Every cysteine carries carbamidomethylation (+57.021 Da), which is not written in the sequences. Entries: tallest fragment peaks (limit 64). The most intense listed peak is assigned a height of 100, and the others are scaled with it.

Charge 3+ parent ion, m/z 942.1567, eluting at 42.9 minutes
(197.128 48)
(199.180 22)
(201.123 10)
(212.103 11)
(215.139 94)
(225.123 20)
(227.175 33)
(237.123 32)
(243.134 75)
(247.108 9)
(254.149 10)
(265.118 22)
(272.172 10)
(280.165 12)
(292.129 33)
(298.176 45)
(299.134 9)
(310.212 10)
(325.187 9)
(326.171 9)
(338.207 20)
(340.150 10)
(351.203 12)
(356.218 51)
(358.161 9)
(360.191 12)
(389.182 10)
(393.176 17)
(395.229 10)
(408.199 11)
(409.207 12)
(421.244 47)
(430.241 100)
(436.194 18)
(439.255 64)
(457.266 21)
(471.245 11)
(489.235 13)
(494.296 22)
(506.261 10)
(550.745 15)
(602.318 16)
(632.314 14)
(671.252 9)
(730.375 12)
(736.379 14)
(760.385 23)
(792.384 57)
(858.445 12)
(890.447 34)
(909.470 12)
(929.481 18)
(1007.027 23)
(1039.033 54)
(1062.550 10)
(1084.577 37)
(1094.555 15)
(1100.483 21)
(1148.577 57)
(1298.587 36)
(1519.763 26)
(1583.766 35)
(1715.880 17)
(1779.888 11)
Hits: {"EILTYQPVTPVPNSHPSVEGIFM[+15.9949]PR": 0.90}
Modifications: oxidation on M23
Monoisotopic mass: 2823.4266 Da
Error: +7.7 ppm
Cleavages seen: 9 of 24
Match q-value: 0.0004
Protein match: Stage 0 sporulation protein A homolog (cheV, C7G6V9)
Taxon: Roseburia intestinalis
Order not fixed by the main ion series: E1-I2, Y5-Q6, P7-T9, P10-V11, P12-H15, P16-E19, G20-M23, P24-R25
Matched peaks: y2+ 272.17 | y6+ 736.38 | y10+ 1148.58 | y14+ 1583.77 | y14++ 792.38 | y16+ 1779.89 | y16++ 890.45 | y19++ 1039.03 | b2+ 243.13 | b3+ 356.22 | b4+ 457.27 | y10-CH4SO+ 1084.58 | y14-CH4SO+ 1519.76 | y14-CH4SO++ 760.39 | y16-CH4SO+ 1715.88 | y16-CH4SO++ 858.45 | y19-CH4SO++ 1007.03 | y20-NH3++ 1094.56 | b2-H2O+ 225.12 | b3-H2O+ 338.21 | b4-H2O+ 439.26 | b5-H2O+ 602.32 | b6-H2O+ 730.38 | a2+ 215.14 | internal-PV 197.13 | internal-IL-CO 199.18 | internal-VT 201.12 | internal-PN 212.10 | internal-IL 227.18 | internal-TY-CO 237.12 | internal-TY-H2O 247.11 | internal-TY 265.12 | internal-PVT-H2O 280.17 | internal-YQ 292.13 | internal-PVT 298.18 | internal-PNS 299.13 | internal-QPV 325.19 | internal-YQP 389.18 | internal-TYQ 393.18 | internal-PVTP 395.23 | internal-IFM[+15.9949] 408.20 | internal-PNSH 436.19 | internal-PVTPV 494.30 | internal-LTYQ 506.26 | internal-PVPNSH 632.31

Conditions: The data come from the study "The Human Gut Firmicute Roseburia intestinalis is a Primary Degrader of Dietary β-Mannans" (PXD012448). Sample species: Roseburia intestinalis L1-82. Mid-exponential cultures; bead-beating lysis, TCA precipitation, SDS-PAGE cut into five slices, in-gel tryptic digestion, C18 ZipTip desalting; nanoLC-MS/MS on Q Exactive; MaxQuant label-free quantification. Sample conditions: strain: L1-82; genome: PRJNA30005; medium: YCFA with 0.5% acetylated galactoglucomannan; time: mid-exponential phase. Protease used: trypsin. Setup: Q Exactive, HCD.